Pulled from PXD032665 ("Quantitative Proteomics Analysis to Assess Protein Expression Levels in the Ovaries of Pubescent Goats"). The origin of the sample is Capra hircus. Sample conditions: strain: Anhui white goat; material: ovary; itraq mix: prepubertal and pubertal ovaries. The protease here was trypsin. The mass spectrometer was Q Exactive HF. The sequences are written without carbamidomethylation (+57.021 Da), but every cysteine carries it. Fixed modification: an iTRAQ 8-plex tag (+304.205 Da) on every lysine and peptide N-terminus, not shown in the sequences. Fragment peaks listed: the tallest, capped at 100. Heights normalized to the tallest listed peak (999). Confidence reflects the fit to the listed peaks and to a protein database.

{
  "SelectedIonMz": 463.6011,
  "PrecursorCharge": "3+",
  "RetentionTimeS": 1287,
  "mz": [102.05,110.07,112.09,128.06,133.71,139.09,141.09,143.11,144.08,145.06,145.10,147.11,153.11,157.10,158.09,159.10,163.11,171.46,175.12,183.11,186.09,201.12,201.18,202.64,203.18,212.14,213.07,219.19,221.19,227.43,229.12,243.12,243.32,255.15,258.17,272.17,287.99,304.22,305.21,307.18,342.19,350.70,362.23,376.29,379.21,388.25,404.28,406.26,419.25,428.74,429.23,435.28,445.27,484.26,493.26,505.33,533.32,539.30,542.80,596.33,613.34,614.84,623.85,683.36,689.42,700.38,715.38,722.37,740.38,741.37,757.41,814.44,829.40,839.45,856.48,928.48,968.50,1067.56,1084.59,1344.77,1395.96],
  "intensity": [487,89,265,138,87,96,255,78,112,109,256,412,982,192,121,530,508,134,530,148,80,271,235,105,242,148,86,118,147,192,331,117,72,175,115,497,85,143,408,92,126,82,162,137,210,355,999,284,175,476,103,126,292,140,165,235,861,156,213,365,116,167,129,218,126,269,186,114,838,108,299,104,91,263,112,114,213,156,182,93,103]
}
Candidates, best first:
1. VEVGSGQRPR, 99%
Chemical formula: C51[13C]7H101N20[15N]O18 | Calculated mass: 1387.7839 Da | Precursor mass error: -1.7 ppm | Explained intensity: 51% | Protein: 2-aminoethanethiol dioxygenase (ADO, A0A8C2PHF3) | Position in protein: 307-316 | Species: Capra hircus | Stretches of unproven order: G6-R8
Peak assignments:
102.05 imm. E
112.09 imm. R-NH3
145.06 internal GS
157.10 internal VG
158.09 y1-NH3
175.12 y1
186.09 internal GQ
201.12 internal EV-CO
229.12 internal EV
255.15 y2-NH3
272.17 y2
307.18 y5++
342.19 y6-NH3++
350.70 y6++
376.29 a1
379.21 y7++
404.28 b1
428.74 y8++
484.26 y9-H2O++
493.26 y9++
505.33 a2
533.32 b2
539.30 y4-NH3
596.33 y5-NH3
613.34 y5
683.36 y6-NH3
689.42 b4
700.38 y6
740.38 y7-NH3
757.41 y7
839.45 y8-NH3
856.48 y8
968.50 y9-NH3